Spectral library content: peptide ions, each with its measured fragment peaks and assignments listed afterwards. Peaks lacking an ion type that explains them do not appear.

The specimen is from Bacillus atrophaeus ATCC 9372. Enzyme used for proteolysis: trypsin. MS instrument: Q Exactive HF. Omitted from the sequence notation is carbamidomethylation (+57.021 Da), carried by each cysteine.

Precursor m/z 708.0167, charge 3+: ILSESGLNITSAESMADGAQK
{1195.53, 403} [y(12)]; {1094.48, 677} [y(11)]; {1007.44, 443} [y(10)]; {936.40, 637} [y(9)]; {927.50, 213} [b(9)]
{918.39, 156} [y(9)-H2O]; {814.43, 585} [b(8)]; {807.36, 1000} [y(8)]; {797.40, 114} [b(8)-NH3]; {796.41, 180} [b(8)-H2O]
{720.33, 491} [y(7)]; {700.38, 89} [b(7)]; {589.29, 827} [y(6)]; {587.30, 105} [b(6)]; {518.26, 405} [y(5)]
{403.23, 564} [y(4)]; {346.21, 91} [y(3)]; {275.17, 133} [y(2)]; {258.14, 212} [y(2)-NH3]; {227.17, 483} [b(2)]
{217.08, 138} [SE internal]; {201.12, 147} [LS internal]; {201.09, 113} [AE internal]; {199.18, 800} [a(2)]; {147.11, 187} [y(1)]
Chance of being right: 0.99

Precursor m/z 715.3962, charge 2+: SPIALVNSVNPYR
{1245.68, 169} [y(11)]; {1132.61, 802} [y(10)]; {1061.57, 715} [y(9)]; {948.49, 1000} [y(8)]; {931.46, 54} [y(8)-NH3]
{849.42, 903} [y(7)]; {735.38, 242} [y(6)]; {648.34, 175} [y(5)]; {581.37, 67} [b(6)]; {563.35, 61} [b(6)-H2O]
{549.28, 182} [y(4)]; {532.25, 56} [y(4)-NH3]; {482.30, 397} [b(5)]; {464.28, 105} [b(5)-H2O]; {454.30, 99} [a(5)]
{435.23, 201} [y(3)]; {418.21, 65} [y(3)-NH3]; {395.26, 89} [PIAL internal]; {369.21, 649} [b(4)]; {351.20, 125} [b(4)-H2O]
{341.22, 107} [a(4)]; {298.18, 369} [b(3)]; {282.18, 180} [PIA internal]; {280.16, 176} [b(3)-H2O]; {211.14, 103} [PI internal]
{202.08, 238} [NS internal]; {185.13, 111} [IA internal]; {185.09, 346} [b(2)]; {183.15, 133} [PI-CO internal]; {175.12, 130} [y(1)]
{157.13, 75} [IA-CO internal]; {157.10, 264} [a(2)]; {136.08, 125} [imm. Y]
Chance of being right: 0.99